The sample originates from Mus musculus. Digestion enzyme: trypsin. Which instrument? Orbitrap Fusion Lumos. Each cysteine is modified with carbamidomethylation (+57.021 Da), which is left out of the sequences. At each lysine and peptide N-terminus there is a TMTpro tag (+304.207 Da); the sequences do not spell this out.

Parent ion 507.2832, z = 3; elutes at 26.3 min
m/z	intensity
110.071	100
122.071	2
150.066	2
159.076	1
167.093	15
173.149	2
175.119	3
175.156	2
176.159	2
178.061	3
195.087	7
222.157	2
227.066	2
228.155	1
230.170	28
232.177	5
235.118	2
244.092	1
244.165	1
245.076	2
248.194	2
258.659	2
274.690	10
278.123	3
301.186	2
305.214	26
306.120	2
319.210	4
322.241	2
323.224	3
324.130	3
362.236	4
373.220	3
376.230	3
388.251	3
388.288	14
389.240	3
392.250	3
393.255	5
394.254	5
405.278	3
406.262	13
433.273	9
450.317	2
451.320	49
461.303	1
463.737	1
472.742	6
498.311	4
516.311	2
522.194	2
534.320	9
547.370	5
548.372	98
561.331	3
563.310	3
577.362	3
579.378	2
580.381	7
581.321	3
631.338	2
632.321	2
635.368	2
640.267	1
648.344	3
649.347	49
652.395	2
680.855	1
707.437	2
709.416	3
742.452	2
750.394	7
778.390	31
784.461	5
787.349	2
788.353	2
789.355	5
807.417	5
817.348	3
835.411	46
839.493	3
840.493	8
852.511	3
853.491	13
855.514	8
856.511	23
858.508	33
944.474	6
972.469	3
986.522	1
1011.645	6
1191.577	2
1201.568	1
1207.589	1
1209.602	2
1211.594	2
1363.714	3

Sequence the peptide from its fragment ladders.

The precursor is at m/z 507.2832, its charge is 3+, and its neutral mass is 1518.828 Da.

Here is the y series, read from the C-terminus and starting from water plus a proton (19.018):
y1 451.320: +432.302 = K(+304.21)
y2 548.372: +97.052 = P
y4 742.452: +194.080 = a mass that would fit G + H
y6 986.522: +244.070 = a mass that would fit D + E, or M(+15.99) + P
Step from the final y ion to the whole peptide (MH+): 533.31 = a mass that would fit Q + T, after taking off the terminal +304.21

From the N-terminus, the b series, with one proton (1.007) as its origin:
b1 406.262: +405.255 = T with the terminal +304.21
b2 534.320: +128.058 = Q
b3 649.347: +115.027 = D
b4 778.390: +129.043 = E
b5 835.411: +57.021 = G
b6 972.469: +137.058 = H
From the end of the b ladder to the whole peptide (MH+, less water): 529.36 = a mass that would fit K(+304.21) + P

Peptide match TQDEGHPK; calc. mass 1518.829 Da.

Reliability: 99%
Peak labels:
110.071,imm(H)
167.093,int GH-CO
195.087,int GH
227.066,int DE-H2O
235.118,int HP
244.092,int QD
245.076,int DE
274.690,y2++
305.214,tag ion
306.120,int EGH-H2O
324.130,int EGH
406.262,b1
451.320,y1
516.311,b2-H2O
534.320,b2
548.372,y2
631.338,b3-H2O
632.321,b3-NH3
649.347,b3
742.452,y4
750.394,a4
778.390,b4
807.417,a5
835.411,b5
853.491,y5-H2O
944.474,a6
972.469,b6
986.522,y6